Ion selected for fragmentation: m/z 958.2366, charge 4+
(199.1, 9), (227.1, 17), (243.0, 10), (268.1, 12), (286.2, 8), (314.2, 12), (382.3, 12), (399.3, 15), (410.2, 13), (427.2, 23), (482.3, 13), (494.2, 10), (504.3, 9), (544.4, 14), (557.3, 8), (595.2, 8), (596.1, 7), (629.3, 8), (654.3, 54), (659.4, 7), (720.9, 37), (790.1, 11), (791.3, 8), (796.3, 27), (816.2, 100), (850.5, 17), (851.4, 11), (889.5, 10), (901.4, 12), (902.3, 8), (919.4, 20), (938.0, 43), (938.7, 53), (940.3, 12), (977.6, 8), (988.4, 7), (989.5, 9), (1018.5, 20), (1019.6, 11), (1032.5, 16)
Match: AGQGIPAPPEASPTAVPEPSTPFPPVLASGMSHPPPTSR (prob. 90%)
Chemical formula: C171H265N45O53S; Calculated monoisotopic mass: 3828.9145 Da; Explained intensity: 59%; Bond coverage: 13 of 38; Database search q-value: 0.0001; Protein match: UV excision repair protein RAD23 homolog A (Rad23a, P54726)
Ions assigned:
| m/z | ion |
|---|---|
| 816.2 | y16++ |
| 654.3 | y6 |
| 938.0 | y18++ |
| 720.9 | y21+++ |
| 796.3 | y23+++ |
| 427.2 | b5 |
| 1032.5 | y20++ |
| 399.3 | a5 |
| 410.2 | b5-NH3 |
| 314.2 | b4 |
| 901.4 | b10-NH3 |
| 889.5 | y17++ |
| 989.5 | b11 |
| 286.2 | a4 |
| 557.3 | y5 |
| 595.2 | b7 |
| 902.3 | b10-NH3 isotope |
| 988.4 | y19++ |
| 659.4 | y19+++ |

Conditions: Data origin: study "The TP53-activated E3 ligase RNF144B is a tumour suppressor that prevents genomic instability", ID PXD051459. Origin (species): Mus musculus. Recorded for this sample: material: oncogene-expressing (E1A, HRas G12V) mouse embryonic fibroblasts; genotype: Rnf144b knockdown (shRNA); medium: DMEM with 10% FBS. Digestion protease: trypsin. MS/MS on Orbitrap Eclipse, fragmentation by HCD. Fragments were measured at unit resolution, so match them within 0.5 m/z.